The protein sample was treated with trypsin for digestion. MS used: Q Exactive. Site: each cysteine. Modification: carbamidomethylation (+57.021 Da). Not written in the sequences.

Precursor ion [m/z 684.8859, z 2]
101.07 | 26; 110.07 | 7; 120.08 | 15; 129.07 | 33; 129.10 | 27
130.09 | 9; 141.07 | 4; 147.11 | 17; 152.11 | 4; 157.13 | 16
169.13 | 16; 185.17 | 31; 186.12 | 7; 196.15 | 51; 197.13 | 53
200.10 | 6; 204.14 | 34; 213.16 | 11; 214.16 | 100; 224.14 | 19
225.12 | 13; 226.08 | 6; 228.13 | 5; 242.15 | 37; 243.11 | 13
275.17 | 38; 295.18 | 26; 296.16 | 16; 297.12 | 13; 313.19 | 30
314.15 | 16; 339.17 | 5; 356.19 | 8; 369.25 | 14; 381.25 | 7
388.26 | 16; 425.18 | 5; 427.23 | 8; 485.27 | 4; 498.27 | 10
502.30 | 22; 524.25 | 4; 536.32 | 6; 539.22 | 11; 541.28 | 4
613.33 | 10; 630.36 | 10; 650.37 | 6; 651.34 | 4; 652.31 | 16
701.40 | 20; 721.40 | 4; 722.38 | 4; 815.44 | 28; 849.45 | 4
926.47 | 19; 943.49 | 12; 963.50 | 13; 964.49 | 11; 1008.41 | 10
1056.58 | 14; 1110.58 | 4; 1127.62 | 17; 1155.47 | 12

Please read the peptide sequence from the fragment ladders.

Neutral mass 1367.757 Da (precursor m/z 684.8859, 2+).

The y ions, taken from the C-terminus, build up from water plus a proton (19.018):
y1 147.11: +128.09 = K
y2 204.14: +57.03 = G
y3 275.17: +71.03 = A
y4 388.26: +113.09 = L/I
y5 502.30: +114.04 = N
y6 630.36: +128.06 = Q
y7 701.40: +71.04 = A
y8 815.44: +114.04 = N
y9 943.49: +128.05 = Q
y10 1056.58: +113.09 = L/I
y11 1127.62: +71.04 = A
Going from the last y ion to the whole peptide (MH+): 241.14 = maybe L/I + Q; order not shown

b ions in order from the N-terminus, measured from a proton (1.007):
b2 242.15: +241.14 = maybe L/I + Q; order not shown
b3 313.19: +71.04 = A

Putting the steps together: [gap 241.14]ALQNAQNLAGK. This is not a full sequence. Mass does not tell L from I, so L stands for either.

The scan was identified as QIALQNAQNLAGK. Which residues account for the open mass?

QI accounts for the 241.14 gap (calc. 241.143).
Calculated mass 1367.752 Da; observed 1367.757 Da.

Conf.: confident, 99%
Matched peaks: a2 at 214.16, y3 at 275.17, b2 at 242.15, y2 at 204.14, int. AG at 129.07, b3 at 313.19, y8 at 815.44, y1-H2O at 129.10, b3-H2O at 295.18, a1 at 101.07, y5 at 502.30, y7 at 701.40, b2-H2O at 224.14, y9-NH3 at 926.47, y1 at 147.11, y11 at 1127.62, b3-NH3 at 296.16, y4 at 388.26, int. QNA at 314.15, y10 at 1056.58, b9-H2O at 963.50, int. QN at 243.11, b2-NH3 at 225.12, y9 at 943.49, b9-NH3 at 964.49, y6-NH3 at 613.33, y6 at 630.36, y1-NH3 at 130.09, int. ALQN at 427.23, int. LQN at 356.19, y2-H2O at 186.12, int. AQ at 200.10, b6-H2O at 650.37, b5-H2O at 536.32, int. NL at 228.13, b6-NH3 at 651.34, b7-H2O at 721.40, b7-NH3 at 722.38, y5-NH3 at 485.27